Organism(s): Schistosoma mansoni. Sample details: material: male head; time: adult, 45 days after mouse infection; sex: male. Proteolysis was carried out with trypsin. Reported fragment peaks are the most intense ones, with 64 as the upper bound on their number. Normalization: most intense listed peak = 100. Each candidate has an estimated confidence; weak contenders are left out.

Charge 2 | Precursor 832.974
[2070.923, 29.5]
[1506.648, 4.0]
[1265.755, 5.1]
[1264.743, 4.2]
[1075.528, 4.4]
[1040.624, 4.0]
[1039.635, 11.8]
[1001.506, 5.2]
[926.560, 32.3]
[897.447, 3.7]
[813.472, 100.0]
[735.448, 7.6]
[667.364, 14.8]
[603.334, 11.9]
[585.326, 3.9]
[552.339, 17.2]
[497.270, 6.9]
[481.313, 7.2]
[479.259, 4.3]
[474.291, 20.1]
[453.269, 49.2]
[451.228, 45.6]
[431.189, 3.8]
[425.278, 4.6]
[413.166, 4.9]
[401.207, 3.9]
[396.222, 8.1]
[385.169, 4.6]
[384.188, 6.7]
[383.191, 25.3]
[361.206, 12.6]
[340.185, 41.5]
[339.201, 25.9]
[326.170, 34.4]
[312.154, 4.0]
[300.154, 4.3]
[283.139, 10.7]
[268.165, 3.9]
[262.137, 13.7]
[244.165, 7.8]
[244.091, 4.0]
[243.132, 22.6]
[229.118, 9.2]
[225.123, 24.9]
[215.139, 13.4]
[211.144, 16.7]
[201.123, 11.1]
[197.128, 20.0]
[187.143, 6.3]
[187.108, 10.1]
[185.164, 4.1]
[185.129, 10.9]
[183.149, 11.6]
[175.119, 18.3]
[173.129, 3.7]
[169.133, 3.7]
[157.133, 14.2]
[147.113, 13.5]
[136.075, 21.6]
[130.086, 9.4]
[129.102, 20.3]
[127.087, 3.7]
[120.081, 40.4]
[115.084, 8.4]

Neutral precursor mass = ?
1663.933 Da, where the mass equals 2 times (m/z − 1.00728).

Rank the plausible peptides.
(ac)-SLTGPQLLPLELVDK, 99%

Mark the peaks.
147.113 (y1 +K), 262.137 (y2 +D), 361.206 (y3 +V), 474.291 (y4 +L), 603.334 (y5 +E), 813.472 (y7 +PL), 926.560 (y8 +L), 1039.635 (y9 +L), 1264.743 (y11 +PQ), 243.132 (b2 +(ac)-SL), 401.207 (b4 +TG), 129.102 (y1-H2O), 130.086 (y1-NH3), 585.326 (y5-H2O), 225.123 (b2-H2O), 326.170 (b3-H2O), 383.191 (b4-H2O), 215.139 (a2), 283.139 (int GPQ), 339.201 (int PQL), 340.185 (int PLE), 384.188 (int TGPQ), 396.222 (int GPQL), 453.269 (int LPLE), 552.339 (int PLELV), 667.364 (int PLELVD), 1265.755 (y11 isotope)

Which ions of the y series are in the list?
y1, y2, y3, y4, y5, y7, y8, y9 and y11.